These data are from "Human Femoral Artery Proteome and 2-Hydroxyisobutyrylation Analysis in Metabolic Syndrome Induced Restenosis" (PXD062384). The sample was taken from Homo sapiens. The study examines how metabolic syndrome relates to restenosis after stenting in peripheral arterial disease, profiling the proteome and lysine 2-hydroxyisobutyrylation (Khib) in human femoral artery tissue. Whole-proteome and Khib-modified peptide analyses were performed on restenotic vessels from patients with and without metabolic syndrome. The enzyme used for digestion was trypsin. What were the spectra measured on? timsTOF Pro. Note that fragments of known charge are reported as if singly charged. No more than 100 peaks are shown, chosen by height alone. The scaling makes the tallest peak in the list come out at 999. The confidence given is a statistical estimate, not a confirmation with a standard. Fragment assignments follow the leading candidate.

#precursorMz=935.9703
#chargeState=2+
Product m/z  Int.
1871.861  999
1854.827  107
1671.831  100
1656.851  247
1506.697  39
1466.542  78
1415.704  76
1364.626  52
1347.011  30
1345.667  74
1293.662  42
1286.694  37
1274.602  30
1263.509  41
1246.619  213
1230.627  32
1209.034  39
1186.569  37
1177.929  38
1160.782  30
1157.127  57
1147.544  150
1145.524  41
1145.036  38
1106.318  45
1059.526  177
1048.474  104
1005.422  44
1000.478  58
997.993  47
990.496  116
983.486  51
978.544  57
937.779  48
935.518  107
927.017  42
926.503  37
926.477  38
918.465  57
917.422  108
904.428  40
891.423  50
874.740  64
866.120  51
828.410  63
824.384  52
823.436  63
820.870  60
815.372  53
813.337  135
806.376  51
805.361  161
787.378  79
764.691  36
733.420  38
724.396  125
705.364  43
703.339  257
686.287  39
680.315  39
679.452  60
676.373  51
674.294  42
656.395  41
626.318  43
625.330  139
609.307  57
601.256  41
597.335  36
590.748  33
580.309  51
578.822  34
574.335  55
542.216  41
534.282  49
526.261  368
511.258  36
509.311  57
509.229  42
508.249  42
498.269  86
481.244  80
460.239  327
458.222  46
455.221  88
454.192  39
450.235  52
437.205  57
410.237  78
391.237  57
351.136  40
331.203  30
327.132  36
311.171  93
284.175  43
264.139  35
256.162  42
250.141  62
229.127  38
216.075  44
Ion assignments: 311.171 internal PNV, 410.237 internal PNVV, 460.239 y4, 498.269 a6, 508.249 b6-H2O, 509.229 b6-NH3, 509.311 internal PNVVV, 526.261 b6, 597.335 a7, 625.330 b7, 703.339 y6, 724.396 b8, 1048.474 y9, 1147.544 y10, 1246.619 y11, 1345.667 y12
Putative IDs:
1) SGAPNVVVVMVDGWPTDK, fairly confident
Molecular formula: C83H131N21O26S
Precursor error: -1.8 ppm
Intensity explained: 28%
Cleavages seen: 6 of 17
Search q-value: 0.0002
Taxon: Homo sapiens
Measured neutral mass: 1869.926 Da
Order not fixed by the main ion series: S1-V6, M10-D12, G13-W14, P15-K18